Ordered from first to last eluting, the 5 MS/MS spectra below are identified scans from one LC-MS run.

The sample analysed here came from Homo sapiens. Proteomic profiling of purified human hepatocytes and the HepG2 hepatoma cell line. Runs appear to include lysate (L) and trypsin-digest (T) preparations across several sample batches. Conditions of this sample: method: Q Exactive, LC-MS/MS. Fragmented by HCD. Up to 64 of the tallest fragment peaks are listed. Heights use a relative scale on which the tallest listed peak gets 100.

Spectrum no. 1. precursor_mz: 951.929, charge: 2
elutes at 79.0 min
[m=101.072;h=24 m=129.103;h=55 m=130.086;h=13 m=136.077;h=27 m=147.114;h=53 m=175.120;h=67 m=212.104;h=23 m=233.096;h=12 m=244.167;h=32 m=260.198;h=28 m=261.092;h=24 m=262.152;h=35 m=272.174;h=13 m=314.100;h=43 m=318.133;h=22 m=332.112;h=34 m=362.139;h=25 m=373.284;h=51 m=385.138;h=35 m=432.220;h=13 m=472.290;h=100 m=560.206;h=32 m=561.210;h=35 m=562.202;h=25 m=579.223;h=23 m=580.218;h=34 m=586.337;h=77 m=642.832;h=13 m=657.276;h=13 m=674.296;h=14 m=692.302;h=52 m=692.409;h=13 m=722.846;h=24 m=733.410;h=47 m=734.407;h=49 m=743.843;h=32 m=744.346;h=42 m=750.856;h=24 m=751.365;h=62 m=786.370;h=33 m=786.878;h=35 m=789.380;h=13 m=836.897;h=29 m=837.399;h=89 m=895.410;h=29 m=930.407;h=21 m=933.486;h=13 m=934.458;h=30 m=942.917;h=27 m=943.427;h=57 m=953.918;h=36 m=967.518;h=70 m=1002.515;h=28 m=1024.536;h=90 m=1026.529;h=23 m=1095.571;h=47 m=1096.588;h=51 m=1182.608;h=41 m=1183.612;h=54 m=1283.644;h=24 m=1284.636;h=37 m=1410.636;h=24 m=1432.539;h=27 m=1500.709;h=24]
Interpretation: DN(+0.98)TAGC(+57.02)TSAGPHFNPLSR
Estimated confidence: 99%
Alternative assignments: nothing close
Molecular formula: C78H119N25O29S
Protein's organism: Homo sapiens
Observed mass: 1901.843 Da
Fragment ions: {"y1": 175.120, "y2": 262.152, "b3-H2O": 314.100, "b3": 332.112, "b4-H2O": 385.138, "y4": 472.290, "y5": 586.337, "y6": 733.410, "y14²⁺": 750.856, "y15²⁺": 786.370, "y15²⁺+i": 786.878, "y16²⁺": 836.897, "prec-H2O²⁺": 942.917, "prec-NH3²⁺": 943.427, "y8": 967.518, "y9": 1024.536, "y10": 1095.571, "y11": 1182.608, "y11+i": 1183.612, "y12": 1283.644, "y12+i": 1284.636, "y14": 1500.709}

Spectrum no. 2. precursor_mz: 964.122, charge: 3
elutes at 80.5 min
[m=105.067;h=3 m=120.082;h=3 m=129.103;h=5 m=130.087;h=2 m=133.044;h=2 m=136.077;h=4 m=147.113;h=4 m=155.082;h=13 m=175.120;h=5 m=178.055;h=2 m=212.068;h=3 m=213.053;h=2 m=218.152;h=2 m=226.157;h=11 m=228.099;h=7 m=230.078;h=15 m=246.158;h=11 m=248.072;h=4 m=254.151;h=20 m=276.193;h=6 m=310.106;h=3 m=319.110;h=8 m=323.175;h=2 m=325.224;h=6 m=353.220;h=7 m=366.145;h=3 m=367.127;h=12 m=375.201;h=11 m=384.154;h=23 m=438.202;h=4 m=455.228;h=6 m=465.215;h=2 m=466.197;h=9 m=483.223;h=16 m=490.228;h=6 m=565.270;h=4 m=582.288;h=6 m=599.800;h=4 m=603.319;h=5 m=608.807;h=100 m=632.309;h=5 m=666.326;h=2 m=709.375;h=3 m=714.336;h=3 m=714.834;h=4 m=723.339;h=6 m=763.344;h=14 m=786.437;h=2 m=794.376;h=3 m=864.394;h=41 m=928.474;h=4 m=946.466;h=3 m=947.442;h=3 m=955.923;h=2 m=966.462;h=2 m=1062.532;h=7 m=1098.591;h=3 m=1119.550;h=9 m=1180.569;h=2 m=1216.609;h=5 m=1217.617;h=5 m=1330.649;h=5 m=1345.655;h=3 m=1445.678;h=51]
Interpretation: (+43.01)-EQPLSAMVSMVTKDNPGVVTC(+57.02)LDEAR
Estimated confidence: 85%
Alternative assignments: nothing close
Molecular formula: C119H200N34O43S3
Protein's organism: Homo sapiens
Observed mass: 2889.344 Da
Fragment ions: {"imm. C(cam)": 133.044, "int PG": 155.082, "y1": 175.120, "int DN": 230.078, "y2": 246.158, "int PGV": 254.151, "int PGVV": 353.220, "y3": 375.201, "int DNPG": 384.154, "int KDNP": 455.228, "y4": 490.228, "y11-H2O²⁺": 599.800, "y5": 603.319, "y11²⁺": 608.807, "y13-H2O²⁺": 714.336, "y13-NH3²⁺": 714.834, "y13²⁺": 723.339, "y6": 763.344, "y7": 864.394, "y9": 1062.532, "y10": 1119.550, "y11": 1216.609, "y11+i": 1217.617, "y12": 1330.649, "y13": 1445.678}

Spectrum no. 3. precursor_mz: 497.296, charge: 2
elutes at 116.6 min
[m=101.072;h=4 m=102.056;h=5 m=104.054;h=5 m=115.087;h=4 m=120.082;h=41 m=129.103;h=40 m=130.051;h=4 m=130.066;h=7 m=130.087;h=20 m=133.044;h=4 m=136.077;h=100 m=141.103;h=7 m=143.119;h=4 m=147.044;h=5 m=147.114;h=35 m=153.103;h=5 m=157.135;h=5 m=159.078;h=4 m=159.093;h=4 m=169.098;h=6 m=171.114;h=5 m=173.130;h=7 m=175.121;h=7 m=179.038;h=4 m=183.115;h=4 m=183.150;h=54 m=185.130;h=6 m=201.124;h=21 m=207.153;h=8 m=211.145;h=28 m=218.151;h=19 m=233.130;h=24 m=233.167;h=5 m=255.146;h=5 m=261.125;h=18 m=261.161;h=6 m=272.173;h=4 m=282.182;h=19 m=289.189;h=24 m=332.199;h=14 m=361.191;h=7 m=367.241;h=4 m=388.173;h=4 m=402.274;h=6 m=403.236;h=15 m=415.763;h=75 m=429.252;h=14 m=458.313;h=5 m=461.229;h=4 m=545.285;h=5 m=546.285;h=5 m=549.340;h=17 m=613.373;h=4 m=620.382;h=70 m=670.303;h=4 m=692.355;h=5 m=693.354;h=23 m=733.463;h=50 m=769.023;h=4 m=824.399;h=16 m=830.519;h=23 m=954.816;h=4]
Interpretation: YPLAFIAAK
Estimated confidence: 99%
Alternative assignments: nothing close
Molecular formula: C50H76N10O11
Protein's organism: Homo sapiens
Observed mass: 992.577 Da
Fragment ions: {"imm. F": 120.082, "y1-H2O": 129.103, "y1-NH3": 130.087, "imm. Y": 136.077, "y1": 147.114, "int LA-CO": 157.135, "int PL-CO": 183.150, "int LA": 185.130, "y2-NH3": 201.124, "int PL": 211.145, "y2": 218.151, "a2": 233.130, "int FI-CO": 233.167, "b2": 261.125, "int FI": 261.161, "int PLA": 282.182, "y3": 289.189, "int LAF": 332.199, "y7²⁺": 367.241, "y4": 402.274, "int AFIA": 403.236, "y8²⁺": 415.763, "int PLAF": 429.252, "y5": 549.340, "int PLAFIA": 613.373, "y6": 620.382, "y7": 733.463, "y8": 830.519}

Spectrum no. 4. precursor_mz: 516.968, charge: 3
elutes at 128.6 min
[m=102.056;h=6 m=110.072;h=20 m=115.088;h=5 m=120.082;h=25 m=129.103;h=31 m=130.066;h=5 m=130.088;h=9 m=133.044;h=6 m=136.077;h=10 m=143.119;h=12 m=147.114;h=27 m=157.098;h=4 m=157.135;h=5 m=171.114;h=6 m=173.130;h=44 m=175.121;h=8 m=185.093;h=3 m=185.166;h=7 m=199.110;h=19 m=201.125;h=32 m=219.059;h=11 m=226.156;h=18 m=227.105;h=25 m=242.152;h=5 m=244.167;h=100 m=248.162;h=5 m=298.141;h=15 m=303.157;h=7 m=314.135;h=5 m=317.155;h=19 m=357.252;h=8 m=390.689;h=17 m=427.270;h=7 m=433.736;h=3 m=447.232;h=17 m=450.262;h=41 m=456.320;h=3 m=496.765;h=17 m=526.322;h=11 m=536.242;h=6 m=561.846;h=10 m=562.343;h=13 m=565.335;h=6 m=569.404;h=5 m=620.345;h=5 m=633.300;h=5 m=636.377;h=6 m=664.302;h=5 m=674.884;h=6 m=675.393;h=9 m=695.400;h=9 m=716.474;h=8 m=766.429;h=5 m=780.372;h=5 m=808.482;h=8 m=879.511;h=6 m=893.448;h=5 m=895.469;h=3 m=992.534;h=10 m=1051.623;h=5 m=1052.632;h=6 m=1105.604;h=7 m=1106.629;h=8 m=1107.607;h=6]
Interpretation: ISPQ(+0.98)APTHFLVIPK
Estimated confidence: 99%
Alternative assignments: nothing close
Molecular formula: C74H117N17O19
Protein's organism: Homo sapiens
Observed mass: 1547.882 Da
Fragment ions: {"imm. H": 110.072, "imm. F": 120.082, "y1-H2O": 129.103, "y1-NH3": 130.088, "y1": 147.114, "int SP-CO": 157.098, "int PT-CO": 171.114, "a2": 173.130, "int SP": 185.093, "int PT": 199.110, "b2": 201.125, "y2-H2O": 226.156, "int PQ(+0.98)": 227.105, "y2": 244.167, "int PQ(+0.98)A": 298.141, "int SPQ(+0.98)": 314.135, "y3": 357.252, "y7²⁺": 427.270, "y12³⁺": 450.262, "y4": 456.320, "y9²⁺": 526.322, "y10²⁺": 561.846, "y10²⁺+i": 562.343, "y5": 569.404, "int PQ(+0.98)APTH": 633.300, "y12²⁺": 674.884, "y6": 716.474, "y9": 1051.623, "y9+i": 1052.632}

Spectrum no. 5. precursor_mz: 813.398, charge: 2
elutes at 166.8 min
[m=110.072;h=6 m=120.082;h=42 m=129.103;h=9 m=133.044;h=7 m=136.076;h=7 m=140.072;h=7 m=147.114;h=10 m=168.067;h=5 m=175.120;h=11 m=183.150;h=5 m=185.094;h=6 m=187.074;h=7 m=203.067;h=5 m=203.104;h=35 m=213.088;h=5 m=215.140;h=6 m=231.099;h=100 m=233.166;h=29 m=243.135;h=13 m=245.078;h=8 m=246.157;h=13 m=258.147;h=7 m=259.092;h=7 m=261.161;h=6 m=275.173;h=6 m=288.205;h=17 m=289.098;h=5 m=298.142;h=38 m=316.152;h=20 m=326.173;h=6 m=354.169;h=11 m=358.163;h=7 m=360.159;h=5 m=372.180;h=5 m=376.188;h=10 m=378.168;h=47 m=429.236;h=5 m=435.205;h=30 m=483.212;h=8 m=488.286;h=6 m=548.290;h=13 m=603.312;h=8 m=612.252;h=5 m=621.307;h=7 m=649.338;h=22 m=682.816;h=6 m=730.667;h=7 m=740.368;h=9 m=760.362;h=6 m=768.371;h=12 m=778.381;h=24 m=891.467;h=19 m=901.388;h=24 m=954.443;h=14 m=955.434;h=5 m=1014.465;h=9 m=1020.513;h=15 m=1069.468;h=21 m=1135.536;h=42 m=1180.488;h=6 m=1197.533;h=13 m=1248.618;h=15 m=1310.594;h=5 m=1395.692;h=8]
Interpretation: TEFIDELETLC(+57.02)QK
Estimated confidence: 99%
Alternative assignments: nothing close
Molecular formula: C70H112N16O26S
Protein's organism: Homo sapiens
Observed mass: 1624.781 Da
Fragment ions: {"imm. F": 120.082, "y1-H2O": 129.103, "imm. C(cam)": 133.044, "y1": 147.114, "a2": 203.104, "b2-H2O": 213.088, "int TL": 215.140, "b2": 231.099, "int FI-CO": 233.166, "int EL": 243.135, "int DE": 245.078, "y2-NH3": 258.147, "int FI": 261.161, "y2": 275.173, "int C(+57.02)Q": 289.098, "int ELE-H2O": 354.169, "int IDE": 358.163, "b3-H2O": 360.159, "int ELE": 372.180, "int FID": 376.188, "b3": 378.168, "y3": 435.205, "y4": 548.290, "y5": 649.338, "y6": 778.381, "y7": 891.467, "y8": 1020.513, "y9": 1135.536, "y10": 1248.618, "y11": 1395.692}